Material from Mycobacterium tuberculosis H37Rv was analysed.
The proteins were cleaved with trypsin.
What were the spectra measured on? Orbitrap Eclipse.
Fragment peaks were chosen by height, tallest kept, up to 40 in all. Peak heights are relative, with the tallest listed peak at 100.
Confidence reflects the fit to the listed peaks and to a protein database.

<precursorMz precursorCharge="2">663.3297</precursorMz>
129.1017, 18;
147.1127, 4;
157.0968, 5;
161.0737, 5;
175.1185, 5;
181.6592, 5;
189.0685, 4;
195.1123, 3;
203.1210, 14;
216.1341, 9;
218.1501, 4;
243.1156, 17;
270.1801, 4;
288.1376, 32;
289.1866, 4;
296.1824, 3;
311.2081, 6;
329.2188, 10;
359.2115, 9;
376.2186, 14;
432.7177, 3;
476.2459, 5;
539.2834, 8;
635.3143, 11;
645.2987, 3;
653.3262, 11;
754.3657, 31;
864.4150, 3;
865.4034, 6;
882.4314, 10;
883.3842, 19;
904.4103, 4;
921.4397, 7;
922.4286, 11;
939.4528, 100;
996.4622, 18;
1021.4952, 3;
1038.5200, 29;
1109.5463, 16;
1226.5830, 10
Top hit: VGMVGQTNYSAAK
Confidence in the match: near certain, 99%
Formula: C56H92N16O19S
Calculated monoisotopic mass: 1324.6445 Da
Error: +0.2 ppm
Cleavages seen: 12 of 12
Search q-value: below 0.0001
Protein: Uncharacterized oxidoreductase Rv1350 (fabG2, P9WGR9)
Protein positions: 147-159
Order taken from the database: none
What each peak is:
y9 939.4528
b3 288.1376
y7 754.3657
y10 1038.5200
a2 129.1017
y4 376.2186
y6-H2O 635.3143
y6 653.3262
y9-NH3 922.4286
y8 882.4314
y12 1226.5830
y5 539.2834
y9-H2O 921.4397
y8-NH3 865.4034
b2 157.0968
internal GM-CO 161.0737
y3 289.1866
internal GM 189.0685
y2 218.1501
y1 147.1127
y10-NH3 1021.4952
y8-H2O 864.4150
y8-H2O 2+ 432.7177
Probably mixed in: SKLIEYDETAR (2+), giving y1 175.1185, b2 216.1341, b3 329.2188, y4 476.2459, y7 883.3842, y8 996.4622, y9 1109.5463